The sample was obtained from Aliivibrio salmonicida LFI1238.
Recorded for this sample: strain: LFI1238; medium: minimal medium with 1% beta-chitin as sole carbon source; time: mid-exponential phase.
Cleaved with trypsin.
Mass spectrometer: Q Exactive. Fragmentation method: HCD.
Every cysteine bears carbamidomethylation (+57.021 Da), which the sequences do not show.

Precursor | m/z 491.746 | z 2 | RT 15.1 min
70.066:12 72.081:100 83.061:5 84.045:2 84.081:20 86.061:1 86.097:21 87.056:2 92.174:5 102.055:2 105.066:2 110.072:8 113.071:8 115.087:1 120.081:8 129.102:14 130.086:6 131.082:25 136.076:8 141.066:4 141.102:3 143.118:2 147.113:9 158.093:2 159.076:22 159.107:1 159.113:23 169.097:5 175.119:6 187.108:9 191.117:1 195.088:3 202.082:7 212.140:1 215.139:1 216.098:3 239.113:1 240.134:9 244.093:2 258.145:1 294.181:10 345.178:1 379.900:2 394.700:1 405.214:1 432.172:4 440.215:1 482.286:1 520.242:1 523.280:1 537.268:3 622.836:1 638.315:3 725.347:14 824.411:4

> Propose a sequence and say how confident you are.
ASVSTNEFK
Confidence: 0.99

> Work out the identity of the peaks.
imm(V) at 72.081 | imm(E-H2O) at 84.045 | imm(K-NH3) at 84.081 | imm(N) at 87.056 | imm(E) at 102.055 | imm(F) at 120.081 | y1-H2O at 129.102 | y1-NH3 at 130.086 | a2 at 131.082 | b2-H2O at 141.066 | y1 at 147.113 | b2 at 159.076 | internal SV-CO at 159.113 | internal SV-H2O at 169.097 | internal SV at 187.108 | internal TN at 216.098 | b3-H2O at 240.134 | internal NE at 244.093 | b3 at 258.145 | y2 at 294.181 | b4 at 345.178 | y3-H2O at 405.214 | internal STNE at 432.172 | y4-NH3 at 520.242 | y4 at 537.268 | y5 at 638.315 | y6 at 725.347 | y7 at 824.411